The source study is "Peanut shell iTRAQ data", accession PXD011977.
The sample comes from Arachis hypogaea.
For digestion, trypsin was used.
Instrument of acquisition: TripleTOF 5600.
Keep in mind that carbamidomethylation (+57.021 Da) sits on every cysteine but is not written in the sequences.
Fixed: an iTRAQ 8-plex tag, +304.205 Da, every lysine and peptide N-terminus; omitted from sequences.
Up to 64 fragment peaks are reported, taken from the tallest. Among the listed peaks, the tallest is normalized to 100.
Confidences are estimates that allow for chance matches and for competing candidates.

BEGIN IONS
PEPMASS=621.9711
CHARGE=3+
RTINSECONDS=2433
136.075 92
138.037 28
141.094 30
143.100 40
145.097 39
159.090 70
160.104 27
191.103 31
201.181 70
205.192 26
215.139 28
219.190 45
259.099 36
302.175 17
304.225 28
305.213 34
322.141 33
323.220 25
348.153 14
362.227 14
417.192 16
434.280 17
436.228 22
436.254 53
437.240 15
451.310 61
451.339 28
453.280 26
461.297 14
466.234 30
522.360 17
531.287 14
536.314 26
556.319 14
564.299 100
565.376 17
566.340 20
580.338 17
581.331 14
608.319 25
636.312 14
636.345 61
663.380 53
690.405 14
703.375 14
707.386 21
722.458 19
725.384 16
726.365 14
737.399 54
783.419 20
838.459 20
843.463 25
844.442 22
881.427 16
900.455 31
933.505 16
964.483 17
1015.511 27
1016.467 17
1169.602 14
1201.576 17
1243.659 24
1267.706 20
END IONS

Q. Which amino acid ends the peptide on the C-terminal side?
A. R, that is, arginine.

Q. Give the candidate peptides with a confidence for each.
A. MQVWDYTGLGYAR, 0.99

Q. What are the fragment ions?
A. 136.08 imm(Y), 159.09 imm(W), 305.21 cleaved tag, 322.14 internal YTG, 436.25 b1+, 466.23 y4+, 536.31 a2+, 564.30 b2+, 636.35 y6+, 663.38 b3+, 737.40 y7+, 900.46 y8+, 964.48 b5+, 1015.51 y9+, 1201.58 y10+

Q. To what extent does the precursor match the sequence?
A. The error is -20.2 ppm relative to the theoretical m/z of 621.9837.

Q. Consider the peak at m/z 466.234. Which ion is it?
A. m/z 466.234 is labelled y4+, which refers to the last 4 residues (GYAR), charge 1+.